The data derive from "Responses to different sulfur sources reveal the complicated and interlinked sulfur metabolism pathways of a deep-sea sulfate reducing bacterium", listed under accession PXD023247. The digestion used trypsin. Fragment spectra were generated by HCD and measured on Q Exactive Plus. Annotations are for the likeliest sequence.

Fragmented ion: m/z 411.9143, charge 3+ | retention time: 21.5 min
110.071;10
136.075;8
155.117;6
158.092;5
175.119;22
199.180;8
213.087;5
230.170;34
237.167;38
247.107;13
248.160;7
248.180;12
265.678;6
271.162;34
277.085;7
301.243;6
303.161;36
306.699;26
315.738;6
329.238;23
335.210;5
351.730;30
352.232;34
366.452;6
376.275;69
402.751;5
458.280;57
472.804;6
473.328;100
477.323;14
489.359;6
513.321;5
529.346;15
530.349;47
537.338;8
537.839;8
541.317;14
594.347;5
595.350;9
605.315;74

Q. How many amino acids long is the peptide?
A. It contains 7 residues.

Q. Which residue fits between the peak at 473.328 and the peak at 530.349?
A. With a residue mass of 57.021, glycine (G) matches the gap of 57.021.

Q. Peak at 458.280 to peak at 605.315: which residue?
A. Between the peaks lies a gap of 147.035, matching methionine (M) with oxidation, for which the residue mass is 147.035.

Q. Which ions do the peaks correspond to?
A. y1 +K(tmt) = 376.275, y2 +P = 473.328, y2++ = 237.167, y3 +G = 530.349, y3++ = 265.678, b1 +(tmt)-V = 329.238, b2 +E = 458.280, b3 +M(ox) = 605.315, y3-NH3 = 513.321, y4-NH3++ = 306.699, b3-CH4SO = 541.317, a1 = 301.243, int(EM(ox)) = 277.085, whole tag = 230.170

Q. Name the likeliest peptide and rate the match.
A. (tmt)-VEM(ox)VGPK(tmt), almost certain

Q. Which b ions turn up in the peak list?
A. b1, b2 and b3.